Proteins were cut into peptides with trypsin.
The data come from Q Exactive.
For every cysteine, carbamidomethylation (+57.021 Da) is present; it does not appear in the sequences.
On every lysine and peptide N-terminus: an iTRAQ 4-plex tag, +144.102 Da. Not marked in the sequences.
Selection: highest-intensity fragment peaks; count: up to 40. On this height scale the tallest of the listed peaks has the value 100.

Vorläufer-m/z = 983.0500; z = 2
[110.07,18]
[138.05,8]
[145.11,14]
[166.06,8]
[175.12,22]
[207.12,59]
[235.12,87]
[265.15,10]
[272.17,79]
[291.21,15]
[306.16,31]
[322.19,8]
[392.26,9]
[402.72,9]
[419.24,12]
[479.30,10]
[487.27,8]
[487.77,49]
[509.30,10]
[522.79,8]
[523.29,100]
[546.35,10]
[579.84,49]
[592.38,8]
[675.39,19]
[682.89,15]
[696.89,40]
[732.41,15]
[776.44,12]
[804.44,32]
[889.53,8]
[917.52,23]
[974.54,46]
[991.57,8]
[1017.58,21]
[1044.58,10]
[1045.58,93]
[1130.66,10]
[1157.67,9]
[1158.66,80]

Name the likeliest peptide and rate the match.
KEEELGALPHAILEQ (confidence 0.99)

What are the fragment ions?
991.57,y9+
546.35,b2+
675.39,b3+
804.44,b4+
917.52,b5+
974.54,b6+
1045.58,b7+
523.29,b7++
1158.66,b8+
579.84,b8++
696.89,b10++
732.41,b11++
487.27,y9-H2O++
487.77,y9-NH3++
776.44,a4+
889.53,a5+
1017.58,a7+
1130.66,a8+
207.12,internal PH-CO
235.12,internal PH
306.16,internal PHA
322.19,internal HAI
419.24,internal ALPH
110.07,Imm-H
145.11,whole tag

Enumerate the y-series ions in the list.
y9.

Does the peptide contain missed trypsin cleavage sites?
Yes: after K1 (1 in all).